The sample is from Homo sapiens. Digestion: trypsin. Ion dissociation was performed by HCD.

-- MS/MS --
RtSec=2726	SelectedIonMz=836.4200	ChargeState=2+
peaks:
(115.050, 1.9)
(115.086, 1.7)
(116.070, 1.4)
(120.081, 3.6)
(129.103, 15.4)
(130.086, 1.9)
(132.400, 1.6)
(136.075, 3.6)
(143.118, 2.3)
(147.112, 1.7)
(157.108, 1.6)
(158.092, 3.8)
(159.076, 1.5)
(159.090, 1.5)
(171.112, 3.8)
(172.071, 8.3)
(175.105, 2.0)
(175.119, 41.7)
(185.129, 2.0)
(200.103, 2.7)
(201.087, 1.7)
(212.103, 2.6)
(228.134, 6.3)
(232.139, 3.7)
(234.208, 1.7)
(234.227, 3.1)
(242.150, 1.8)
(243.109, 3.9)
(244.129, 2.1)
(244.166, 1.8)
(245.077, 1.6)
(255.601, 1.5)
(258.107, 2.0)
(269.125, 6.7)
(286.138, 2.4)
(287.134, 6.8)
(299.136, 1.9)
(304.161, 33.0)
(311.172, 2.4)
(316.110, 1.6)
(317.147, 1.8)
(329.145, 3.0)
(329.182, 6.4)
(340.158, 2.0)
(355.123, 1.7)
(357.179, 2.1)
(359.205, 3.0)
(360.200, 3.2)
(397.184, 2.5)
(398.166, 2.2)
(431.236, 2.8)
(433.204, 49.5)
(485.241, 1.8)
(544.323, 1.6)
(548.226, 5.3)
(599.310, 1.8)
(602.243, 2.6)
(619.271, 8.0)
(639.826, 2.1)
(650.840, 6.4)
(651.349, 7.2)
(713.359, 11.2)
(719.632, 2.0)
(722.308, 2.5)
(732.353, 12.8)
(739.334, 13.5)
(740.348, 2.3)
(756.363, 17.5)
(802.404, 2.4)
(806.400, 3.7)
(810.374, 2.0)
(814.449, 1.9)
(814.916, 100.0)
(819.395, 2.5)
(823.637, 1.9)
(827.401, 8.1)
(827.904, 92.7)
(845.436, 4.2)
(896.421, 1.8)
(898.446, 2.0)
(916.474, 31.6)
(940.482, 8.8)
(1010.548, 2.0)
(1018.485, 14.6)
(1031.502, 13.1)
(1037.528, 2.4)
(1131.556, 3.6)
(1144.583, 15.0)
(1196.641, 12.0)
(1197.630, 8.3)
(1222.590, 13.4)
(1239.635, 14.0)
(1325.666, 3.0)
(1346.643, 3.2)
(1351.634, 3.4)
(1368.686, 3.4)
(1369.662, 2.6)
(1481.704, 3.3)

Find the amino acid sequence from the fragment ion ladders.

Precursor: m/z 836.4200; charge: 2+; neutral mass: 1670.825 Da.

In the y series, reading runs from the C-terminus and begins at water plus a proton (19.018):
y1 175.119: +156.101 = R
y2 304.161: +129.042 = E
y3 433.204: +129.043 = E
y4 548.226: +115.022 = D
y5 619.271: +71.045 = A
y6 732.353: +113.082 = L/I
y7 845.436: +113.083 = L/I
y8 916.474: +71.038 = A
y9 1031.502: +115.028 = D
y10 1144.583: +113.081 = L/I
From the last y ion up to MH+: 527.25 = a gap, left open

b series, read from the N-terminus, starting from a proton (1.007):
b? 115.050: +114.043 = maybe N, or G + G
b? 172.071: +57.021 = G
b? 243.109: +71.038 = A
b? 756.363: +513.254 = a gap, left open
b? 827.401: +71.038 = A
b? 940.482: +113.081 = L/I
b? 1239.635: +299.153 = tentatively L/I + W, order unknown
b? 1368.686: +129.051 = E
From: last b ion; to: whole peptide (MH+ - H2O); difference: 285.14 = tentatively E + R, or V + W, order unknown

Across the two ladders, b 243.109 to the complement of y 1144.583: 285.15 = tentatively E + R, or V + W, order unknown

So far the sequence reads [114.043]GA[285.15]LDALLADEER, with masses in place of the unread parts. L stands for leucine or isoleucine, which have the same mass.

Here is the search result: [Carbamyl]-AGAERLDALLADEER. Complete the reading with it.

[Carbamyl]-A accounts for the 114.043 gap (calc. 114.043).
ER accounts for the 285.15 gap (calc. 285.144).
The peptide's calculated mass is 1670.822 Da.

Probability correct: 99%
Marked peaks:
175.119 y1
304.161 y2
433.204 y3
548.226 y4
619.271 y5
732.353 y6
845.436 y7
916.474 y8
1031.502 y9
1144.583 y10
650.840 y11^2
115.050 b1
172.071 b2
243.109 b3
756.363 b7
827.401 b8
940.482 b9
1239.635 b12
1368.686 b13
157.108 y1-H2O
158.092 y1-NH3
287.134 y2-NH3
602.243 y5-NH3
739.334 b7-NH3
810.374 b8-NH3
1351.634 b13-NH3
827.904 precursor-NH3^2
185.129 int(AL)
201.087 int(AE)
245.077 int(DE)
258.107 int(GAE)